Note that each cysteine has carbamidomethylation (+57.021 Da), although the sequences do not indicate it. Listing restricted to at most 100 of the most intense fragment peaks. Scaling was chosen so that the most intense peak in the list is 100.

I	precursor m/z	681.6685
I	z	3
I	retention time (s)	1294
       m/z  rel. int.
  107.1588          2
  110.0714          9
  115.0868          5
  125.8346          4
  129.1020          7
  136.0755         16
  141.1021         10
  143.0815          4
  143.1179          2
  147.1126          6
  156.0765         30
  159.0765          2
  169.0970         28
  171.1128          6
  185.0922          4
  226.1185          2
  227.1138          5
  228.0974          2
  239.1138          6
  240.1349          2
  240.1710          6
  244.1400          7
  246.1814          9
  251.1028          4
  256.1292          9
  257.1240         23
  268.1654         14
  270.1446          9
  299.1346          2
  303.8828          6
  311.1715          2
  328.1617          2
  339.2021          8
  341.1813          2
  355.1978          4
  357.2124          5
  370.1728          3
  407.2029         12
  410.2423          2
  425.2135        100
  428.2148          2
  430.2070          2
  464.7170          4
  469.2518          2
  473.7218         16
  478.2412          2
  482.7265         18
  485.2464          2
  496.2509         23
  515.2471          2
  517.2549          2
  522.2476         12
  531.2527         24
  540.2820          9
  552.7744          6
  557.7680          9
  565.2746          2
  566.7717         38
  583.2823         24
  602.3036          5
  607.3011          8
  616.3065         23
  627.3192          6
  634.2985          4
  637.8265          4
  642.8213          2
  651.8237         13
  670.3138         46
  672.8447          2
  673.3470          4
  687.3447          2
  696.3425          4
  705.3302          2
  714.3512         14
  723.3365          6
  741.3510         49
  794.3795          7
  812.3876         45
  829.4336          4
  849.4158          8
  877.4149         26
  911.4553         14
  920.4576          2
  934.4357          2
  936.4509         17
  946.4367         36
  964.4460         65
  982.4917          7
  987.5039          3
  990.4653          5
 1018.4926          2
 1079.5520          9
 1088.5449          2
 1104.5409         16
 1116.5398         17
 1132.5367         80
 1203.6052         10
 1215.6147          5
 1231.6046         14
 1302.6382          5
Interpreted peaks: 156.0765 is y1+ | 257.1240 is y2+ | 328.1617 is y3+ | 425.2135 is y4+ | 496.2509 is y5+ | 583.2823 is y6+ | 670.3138 is y7+ | 741.3510 is y8+ | 812.3876 is y9+ | 911.4553 is y10+ | 982.4917 is y11+ | 1079.5520 is y12+ | 244.1400 is b2+ | 469.2518 is b4+ | 627.3192 is b6+ | 714.3512 is b7+ | 877.4149 is b8+ | 964.4460 is b9+ | 482.7265 is b9++ | 531.2527 is b10++ | 1132.5367 is b11+ | 566.7717 is b11++ | 1231.6046 is b12+ | 616.3065 is b12++ | 1302.6382 is b13+ | 651.8237 is b13++ | 687.3447 is b14++ | 239.1138 is y2-H2O+ | 407.2029 is y4-H2O+ | 478.2412 is y5-H2O+ | 565.2746 is y6-H2O+ | 723.3365 is y8-H2O+ | 794.3795 is y9-H2O+ | 227.1138 is b2-NH3+ | 696.3425 is b7-H2O+ | 430.2070 is b8-H2O++ | 946.4367 is b9-H2O+ | 473.7218 is b9-H2O++ | 522.2476 is b10-H2O++ | 557.7680 is b11-H2O++ | 607.3011 is b12-H2O++ | 642.8213 is b13-H2O++ | 849.4158 is b18-H2O++ | 936.4509 is a9+ | 1104.5409 is a11+ | 1203.6052 is a12+ | 115.0868 is internal AA-CO | 141.1021 is internal PA-CO | 143.0815 is internal AA | 143.1179 is internal AV-CO | 159.0765 is internal AS | 169.0970 is internal PA | 171.1128 is internal AV | 185.0922 is internal SP | 226.1185 is internal PQ | 240.1349 is internal APA | 251.1028 is internal SY | 256.1292 is internal SPA | 268.1654 is internal PAV | 270.1446 is internal PAT | 339.2021 is internal PAVA | 341.1813 is internal APAT | 355.1978 is internal SPAV | 410.2423 is internal PAVAA | 110.0714 is imm H | 136.0755 is imm Y
Likeliest peptide: SRPQASSYSPAVAASSAPATH (secure, 99%)
Molecular formula: C86H135N27O31; Calculated mass: 2041.9817 Da; Bonds covered: 17 of 20; Source protein: Isoform 2 of LIM domain-binding protein 3 (LDB3, O75112-2); Taxon: Homo sapiens; Measured neutral mass: 2041.984 Da; Residues the ladder does not order: S1-R2, P3-Q4, A5-S6

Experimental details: Organism of origin: Homo sapiens. The protein sample was treated with trypsin for digestion. For these measurements the instrument was Q Exactive and fragmentation was done by HCD.